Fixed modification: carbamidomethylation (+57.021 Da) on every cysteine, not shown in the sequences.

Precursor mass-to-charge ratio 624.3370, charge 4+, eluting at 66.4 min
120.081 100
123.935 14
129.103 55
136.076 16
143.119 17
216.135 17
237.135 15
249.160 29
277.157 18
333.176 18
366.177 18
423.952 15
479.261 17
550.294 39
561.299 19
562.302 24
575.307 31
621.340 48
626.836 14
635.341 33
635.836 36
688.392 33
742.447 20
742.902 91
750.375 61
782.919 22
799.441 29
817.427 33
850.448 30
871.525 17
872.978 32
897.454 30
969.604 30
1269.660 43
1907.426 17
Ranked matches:
- VHELAAEFISKPQNLEILEGEK, firm
Modifications: none
Monoisotopic mass: 2493.3115 Da
Matched intensity: 72%
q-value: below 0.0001
Taxon: Mus musculus
Residues the ladder does not order: V1-H2, S10-K11, P12-N14, L18-E19, G20-K22
Annotated peaks:
120.081 → imm F
129.103 → y1-H2O
216.135 → internal-SK
237.135 → b2
333.176 → y3
366.177 → b3
479.261 → b4
550.294 → b5
575.307 → y5
621.340 → b6
626.836 → y11-NH3^2
635.341 → y11^2
688.392 → y6
742.902 → y13^2
750.375 → b7
782.919 → b14^2
799.441 → y14^2
817.427 → y7
872.978 → y15^2
897.454 → b8
1269.660 → y11

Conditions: The biological material was derived from Mus musculus. Nuclear/cytoplasmic protein kit extraction, sonication, acetone precipitation, trypsin digestion, DTT/IAA; nanoLC (EASY-nLC 1200, 25 cm C18, 90 min gradient) on Orbitrap Exploris 480 with FAIMS (-45/-65 V), DDA top-25 HCD. Digestion protease: trypsin. Instrument: Orbitrap Exploris 480; fragmentation: HCD.